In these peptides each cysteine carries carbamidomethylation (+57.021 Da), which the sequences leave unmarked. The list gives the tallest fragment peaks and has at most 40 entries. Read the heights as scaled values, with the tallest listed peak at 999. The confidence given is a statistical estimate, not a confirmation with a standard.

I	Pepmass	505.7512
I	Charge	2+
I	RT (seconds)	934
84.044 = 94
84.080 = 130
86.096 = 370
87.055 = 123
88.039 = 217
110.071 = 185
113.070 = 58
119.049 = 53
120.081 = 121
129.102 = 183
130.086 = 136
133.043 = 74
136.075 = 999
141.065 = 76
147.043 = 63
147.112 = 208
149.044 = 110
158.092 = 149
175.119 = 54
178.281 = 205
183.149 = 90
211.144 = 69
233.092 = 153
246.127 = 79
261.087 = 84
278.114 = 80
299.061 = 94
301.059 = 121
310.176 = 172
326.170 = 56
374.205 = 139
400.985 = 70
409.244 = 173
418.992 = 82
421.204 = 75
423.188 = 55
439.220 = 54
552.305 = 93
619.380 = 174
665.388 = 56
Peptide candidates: {"NACILEYK": 0.99}
Mods: only the fixed ones; Explained intensity: 52%; Backbone bonds with an ion: 5 of 7; Protein match: DNA damage-binding protein 1 (DDB1, Q16531); Protein positions: 85-92; Specificity: one end was not made by the enzyme
Identified fragments: 84.044 is immonium E-H2O | 84.080 is immonium K-NH3 | 86.096 is immonium L/I | 87.055 is a1 | 129.102 is y1-H2O | 130.086 is y1-NH3 | 133.043 is immonium C(cam) | 136.075 is immonium Y | 147.112 is y1 | 158.092 is a2 | 310.176 is y2 | 421.204 is y3-H2O | 439.220 is y3 | 552.305 is y4 | 665.388 is y5

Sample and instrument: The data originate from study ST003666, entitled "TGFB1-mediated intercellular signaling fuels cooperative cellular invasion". Organism: Homo sapiens. Experimental condition: material: conditioned medium; strain: leader subpopulation. Digestion was done with trypsin. Acquisition details: instrument Thermo Orbitrap Fusion Lumos Tribrid, fragmentation HCD.